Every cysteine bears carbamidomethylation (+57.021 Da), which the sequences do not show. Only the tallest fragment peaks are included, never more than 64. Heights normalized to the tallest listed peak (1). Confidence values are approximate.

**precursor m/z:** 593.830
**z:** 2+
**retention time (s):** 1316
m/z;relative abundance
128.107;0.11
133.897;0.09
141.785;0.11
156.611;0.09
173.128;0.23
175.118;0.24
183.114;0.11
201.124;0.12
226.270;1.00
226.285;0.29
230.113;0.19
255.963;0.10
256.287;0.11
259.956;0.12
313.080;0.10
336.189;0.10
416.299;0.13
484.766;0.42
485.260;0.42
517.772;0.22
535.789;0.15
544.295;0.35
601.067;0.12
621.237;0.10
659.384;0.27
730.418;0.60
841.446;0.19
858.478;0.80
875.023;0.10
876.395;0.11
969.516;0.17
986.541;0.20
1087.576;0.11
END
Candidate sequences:
  VTQQANELKR | 0.99
Formula: C49H87N17O17
Calculated mass: 1185.6466 Da
Explained intensity: 62%
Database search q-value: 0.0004
Protein: Kinesin motor domain-containing protein (CHLRE_13g588600v5, A0A2K3D0X3)
Organism: Chlamydomonas reinhardtii
Measured neutral mass: 1185.645 Da
Order taken from the database: N6-E7, L8-K9
Labelled peaks:
173.13 a2
175.12 y1
183.11 b2-H2O
201.12 b2
230.11 internal TQ
416.30 y3
484.77 y8-H2O²⁺
485.26 y8-NH3²⁺
535.79 y9-NH3²⁺
544.30 y9²⁺
659.38 y5
730.42 y6
841.45 y7-NH3
858.48 y7
969.52 y8-NH3
986.54 y8
1087.58 y9

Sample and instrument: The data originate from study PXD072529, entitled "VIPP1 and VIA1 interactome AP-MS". The study's record names Synechocystis sp. PCC 6803 and Chlamydomonas reinhardtii. Conditions of this sample: extract: co-immunoprecipitation eluate, in-gel trypsin digest. The proteins were cleaved with trypsin. The peptide ions were fragmented by HCD.